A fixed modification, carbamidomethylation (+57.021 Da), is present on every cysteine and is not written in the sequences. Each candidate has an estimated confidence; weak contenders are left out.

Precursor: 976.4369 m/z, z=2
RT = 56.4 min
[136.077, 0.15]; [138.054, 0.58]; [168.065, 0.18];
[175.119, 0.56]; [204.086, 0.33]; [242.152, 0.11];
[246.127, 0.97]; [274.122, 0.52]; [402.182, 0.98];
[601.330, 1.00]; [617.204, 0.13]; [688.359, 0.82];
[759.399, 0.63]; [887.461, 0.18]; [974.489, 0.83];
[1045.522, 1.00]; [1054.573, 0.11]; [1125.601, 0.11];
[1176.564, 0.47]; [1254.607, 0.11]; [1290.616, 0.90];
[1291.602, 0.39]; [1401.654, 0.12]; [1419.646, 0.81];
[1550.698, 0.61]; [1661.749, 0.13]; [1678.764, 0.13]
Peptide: CLQMENMASQASPSIER
How sure: near certain
Elemental formula: C77H130N24O29S3; Explained intensity: 84%; Cleavages seen: 12 of 16; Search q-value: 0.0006; Protein: Uncharacterized protein (DPMN_108185, A0A9D4K8L4); Location: 14-30; Measured neutral mass: 1950.859 Da
Interpreted peaks: {"y1": 175.119, "y5": 601.330, "y6": 688.359, "y7": 759.399, "y8": 887.461, "y9": 974.489, "y10": 1045.522, "y11": 1176.564, "y12": 1290.616, "y13": 1419.646, "y14": 1550.698, "y15": 1678.764, "b2": 274.122, "b3": 402.182, "y13-H2O": 1401.654, "y15-NH3": 1661.749, "a2": 246.127, "internal-LQ": 242.152}

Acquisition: Derived from Dreissena polymorpha. Digestion protease: trypsin. Acquired on Q Exactive HF.